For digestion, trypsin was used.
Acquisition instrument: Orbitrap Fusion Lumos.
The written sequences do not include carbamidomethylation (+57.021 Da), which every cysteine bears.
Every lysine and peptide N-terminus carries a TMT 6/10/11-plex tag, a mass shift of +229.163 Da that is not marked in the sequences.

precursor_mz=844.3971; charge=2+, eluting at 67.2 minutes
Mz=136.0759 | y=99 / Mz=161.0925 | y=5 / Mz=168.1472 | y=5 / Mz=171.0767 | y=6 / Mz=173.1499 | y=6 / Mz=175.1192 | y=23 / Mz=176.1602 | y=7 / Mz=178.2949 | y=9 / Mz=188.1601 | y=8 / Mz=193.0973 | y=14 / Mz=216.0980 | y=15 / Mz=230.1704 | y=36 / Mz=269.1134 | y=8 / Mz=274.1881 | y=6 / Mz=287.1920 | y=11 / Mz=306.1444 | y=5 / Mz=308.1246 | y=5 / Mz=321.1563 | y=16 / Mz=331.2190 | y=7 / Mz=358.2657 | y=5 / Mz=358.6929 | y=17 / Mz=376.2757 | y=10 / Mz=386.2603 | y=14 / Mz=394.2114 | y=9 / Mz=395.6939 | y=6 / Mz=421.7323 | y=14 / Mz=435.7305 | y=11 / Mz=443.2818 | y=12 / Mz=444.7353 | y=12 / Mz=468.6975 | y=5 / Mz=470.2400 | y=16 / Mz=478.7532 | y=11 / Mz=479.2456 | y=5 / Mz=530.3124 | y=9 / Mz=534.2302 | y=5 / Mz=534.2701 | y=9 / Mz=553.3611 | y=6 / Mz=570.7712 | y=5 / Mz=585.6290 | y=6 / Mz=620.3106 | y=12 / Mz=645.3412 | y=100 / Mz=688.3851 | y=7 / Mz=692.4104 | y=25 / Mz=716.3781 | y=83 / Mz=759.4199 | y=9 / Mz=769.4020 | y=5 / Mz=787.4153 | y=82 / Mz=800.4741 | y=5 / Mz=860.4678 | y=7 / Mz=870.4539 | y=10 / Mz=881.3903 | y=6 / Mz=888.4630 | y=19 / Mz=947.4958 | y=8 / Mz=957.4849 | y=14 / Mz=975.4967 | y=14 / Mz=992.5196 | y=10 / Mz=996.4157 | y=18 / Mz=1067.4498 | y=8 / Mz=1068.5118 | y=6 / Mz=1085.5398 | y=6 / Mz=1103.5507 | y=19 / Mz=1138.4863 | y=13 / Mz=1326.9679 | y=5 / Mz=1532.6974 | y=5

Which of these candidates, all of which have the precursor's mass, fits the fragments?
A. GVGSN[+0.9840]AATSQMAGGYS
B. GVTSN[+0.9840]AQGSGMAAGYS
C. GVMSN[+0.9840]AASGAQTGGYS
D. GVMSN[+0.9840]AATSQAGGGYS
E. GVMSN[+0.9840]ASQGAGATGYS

Best fit: A
A count of matched b and y ions gives 11 for A, 4 for B, 3 for C, 3 for D and 3 for E.

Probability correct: 0.99
Peaks accounted for: 136.0759 (imm Y); 216.0980 (int(SQ)); 230.1704 (intact tag); 269.1134 (y2); 287.1920 (b1); 308.1246 (y3-H2O); 358.2657 (a2); 386.2603 (b2); 443.2818 (b3); 530.3124 (b4); 645.3412 (b5); 688.3851 (a6); 716.3781 (b6); 759.4199 (a7); 769.4020 (b7-H2O); 787.4153 (b7); 860.4678 (a8); 870.4539 (b8-H2O); 888.4630 (b8); 947.4958 (a9); 957.4849 (b9-H2O); 975.4967 (b9); 1085.5398 (b10-H2O); 1103.5507 (b10)